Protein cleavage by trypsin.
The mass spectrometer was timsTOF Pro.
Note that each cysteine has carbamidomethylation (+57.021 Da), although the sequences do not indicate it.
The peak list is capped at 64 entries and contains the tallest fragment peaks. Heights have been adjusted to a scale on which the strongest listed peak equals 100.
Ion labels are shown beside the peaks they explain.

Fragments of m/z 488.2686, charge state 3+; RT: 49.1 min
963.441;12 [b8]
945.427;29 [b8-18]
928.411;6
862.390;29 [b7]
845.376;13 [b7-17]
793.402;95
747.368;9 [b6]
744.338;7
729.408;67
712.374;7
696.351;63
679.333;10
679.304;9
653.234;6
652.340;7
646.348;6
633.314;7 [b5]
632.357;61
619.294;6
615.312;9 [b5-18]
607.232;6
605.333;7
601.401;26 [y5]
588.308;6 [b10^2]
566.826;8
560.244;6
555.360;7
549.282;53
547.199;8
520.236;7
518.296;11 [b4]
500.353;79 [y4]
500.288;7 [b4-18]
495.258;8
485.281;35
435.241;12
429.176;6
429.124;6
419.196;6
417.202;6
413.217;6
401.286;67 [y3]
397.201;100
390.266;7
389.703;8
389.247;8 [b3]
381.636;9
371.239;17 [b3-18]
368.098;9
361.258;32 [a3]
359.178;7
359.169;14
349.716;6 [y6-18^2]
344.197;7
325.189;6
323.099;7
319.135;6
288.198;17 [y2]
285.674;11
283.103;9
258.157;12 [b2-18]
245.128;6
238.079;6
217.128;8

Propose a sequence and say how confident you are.
KFIEDNDTVIIR
Confidence: 0.99

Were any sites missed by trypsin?
The sequence shows 1: after K1.

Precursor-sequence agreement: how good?
The error is +0.8 ppm, given a calculated m/z of 488.2682.